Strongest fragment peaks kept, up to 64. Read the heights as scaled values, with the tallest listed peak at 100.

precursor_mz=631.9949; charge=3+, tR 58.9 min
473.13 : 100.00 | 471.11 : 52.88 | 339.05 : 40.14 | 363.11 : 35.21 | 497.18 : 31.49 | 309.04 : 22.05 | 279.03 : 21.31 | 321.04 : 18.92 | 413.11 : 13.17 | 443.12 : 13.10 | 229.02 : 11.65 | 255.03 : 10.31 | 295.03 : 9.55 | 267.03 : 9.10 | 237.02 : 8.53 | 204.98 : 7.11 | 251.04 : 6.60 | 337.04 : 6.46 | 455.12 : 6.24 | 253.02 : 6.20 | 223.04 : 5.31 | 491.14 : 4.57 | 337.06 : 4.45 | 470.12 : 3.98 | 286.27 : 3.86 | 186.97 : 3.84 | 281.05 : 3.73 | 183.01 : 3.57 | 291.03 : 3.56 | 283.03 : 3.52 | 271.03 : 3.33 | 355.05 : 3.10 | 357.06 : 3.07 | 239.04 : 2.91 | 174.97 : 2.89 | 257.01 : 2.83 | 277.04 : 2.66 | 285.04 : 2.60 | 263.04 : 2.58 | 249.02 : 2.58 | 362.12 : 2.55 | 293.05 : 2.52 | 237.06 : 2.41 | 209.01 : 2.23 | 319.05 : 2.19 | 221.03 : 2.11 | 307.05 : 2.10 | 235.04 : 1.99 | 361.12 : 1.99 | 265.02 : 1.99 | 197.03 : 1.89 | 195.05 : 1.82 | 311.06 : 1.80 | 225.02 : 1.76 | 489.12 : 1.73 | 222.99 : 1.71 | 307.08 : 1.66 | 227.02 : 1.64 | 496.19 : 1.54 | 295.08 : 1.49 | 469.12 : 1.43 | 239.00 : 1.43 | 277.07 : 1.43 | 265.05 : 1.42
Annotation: none made
Candidates, best first:
  QNPLLAEAYSNLGNVYK: 0.60
Neutral mass: 1892.963 Da

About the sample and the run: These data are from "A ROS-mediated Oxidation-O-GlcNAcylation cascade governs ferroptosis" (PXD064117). This one is from Homo sapiens. Conditions of this sample: material: gel band of OGT protein; extract: SDS-PAGE in-gel trypsin digest. Enzyme used for proteolysis: trypsin. MS/MS on Orbitrap Fusion Lumos, fragmentation by HCD.